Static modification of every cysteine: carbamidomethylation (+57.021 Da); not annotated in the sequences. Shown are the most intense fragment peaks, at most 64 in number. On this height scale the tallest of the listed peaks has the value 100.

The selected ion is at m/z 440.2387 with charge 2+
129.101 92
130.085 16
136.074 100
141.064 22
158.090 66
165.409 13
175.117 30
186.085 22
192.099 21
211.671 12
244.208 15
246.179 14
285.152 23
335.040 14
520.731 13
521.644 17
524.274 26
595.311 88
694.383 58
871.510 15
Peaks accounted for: y1 +R (175.117), y4 +SYV (524.274), y5 +A (595.311), y6 +V (694.383), b2 +NA (186.085), b3 +V (285.152), a2 (158.090), Y immonium (136.074)
Shortlist:
1. NAVASYVR (0.99)
Mass error: +2.1 ppm
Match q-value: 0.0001
Order taken from the database: N1-A2, S5-V7

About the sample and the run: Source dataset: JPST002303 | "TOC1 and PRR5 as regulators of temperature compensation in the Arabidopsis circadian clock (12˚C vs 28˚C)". Organism(s): Arabidopsis thaliana. Peptides were produced with trypsin as the protease. How were the spectra acquired? On Orbitrap Exploris 480, using HCD.